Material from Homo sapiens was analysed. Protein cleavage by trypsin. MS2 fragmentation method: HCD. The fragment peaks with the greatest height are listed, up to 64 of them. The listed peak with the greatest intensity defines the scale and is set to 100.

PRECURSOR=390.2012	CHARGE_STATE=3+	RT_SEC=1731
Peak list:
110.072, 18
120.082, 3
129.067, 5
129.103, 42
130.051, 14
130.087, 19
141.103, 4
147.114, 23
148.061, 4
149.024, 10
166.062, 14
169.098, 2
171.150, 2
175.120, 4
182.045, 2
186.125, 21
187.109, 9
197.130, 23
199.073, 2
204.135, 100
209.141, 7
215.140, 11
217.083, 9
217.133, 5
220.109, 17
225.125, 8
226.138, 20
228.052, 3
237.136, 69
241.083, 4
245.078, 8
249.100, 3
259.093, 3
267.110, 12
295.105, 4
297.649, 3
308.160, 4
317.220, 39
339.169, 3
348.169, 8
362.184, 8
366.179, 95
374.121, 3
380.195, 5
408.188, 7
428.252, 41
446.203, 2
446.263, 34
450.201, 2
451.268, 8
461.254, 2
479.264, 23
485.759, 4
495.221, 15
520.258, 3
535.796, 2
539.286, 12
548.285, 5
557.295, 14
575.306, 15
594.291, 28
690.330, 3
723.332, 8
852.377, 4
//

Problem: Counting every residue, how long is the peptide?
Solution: The peptide is 10 residues long.

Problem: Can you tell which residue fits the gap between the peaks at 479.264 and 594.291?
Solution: Subtraction gives 115.027, which matches the residue mass of asparagine (N) with deamidation (115.027).

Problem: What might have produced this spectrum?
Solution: VHELN[Deamidated]EEIGK - 99%

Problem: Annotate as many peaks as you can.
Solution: imm. H at 110.072, y1-18 at 129.103, y1-17 at 130.087, y1 at 147.114, y2-18 at 186.125, y2-17 at 187.109, y2 at 204.135, a2 at 209.141, N[Deamidated]E-28 internal at 217.083, b2 at 237.136, EE-18 internal at 241.083, N[Deamidated]E internal at 245.078, HE-18 internal at 249.100, EE internal at 259.093, HE internal at 267.110, b5^2 at 297.649, y3 at 317.220, b3-18 at 348.169, HEL-18 internal at 362.184, b3 at 366.179, N[Deamidated]EE internal at 374.121, HEL internal at 380.195, y4-18 at 428.252, y4 at 446.263, a4 at 451.268, b4-18 at 461.254, b4 at 479.264, HELN[Deamidated] internal at 495.221, y5-18 at 557.295, y5 at 575.306, b5 at 594.291, y6 at 690.330, b6 at 723.332, b7 at 852.377

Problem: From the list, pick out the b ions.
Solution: b2, b3, b4, b5, b6 and b7.

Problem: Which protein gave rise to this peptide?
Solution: Putative RNA-binding protein Luc7-like 1 (LUC7L, Q9NQ29), residues 126 to 135; it is shared, with other genes numbering 1.

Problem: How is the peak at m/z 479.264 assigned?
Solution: At m/z 479.264 the ion is b4, which denotes the first 4 residues (VHEL), charge 1+.

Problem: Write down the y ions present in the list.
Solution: y1, y2, y3, y4, y5 and y6.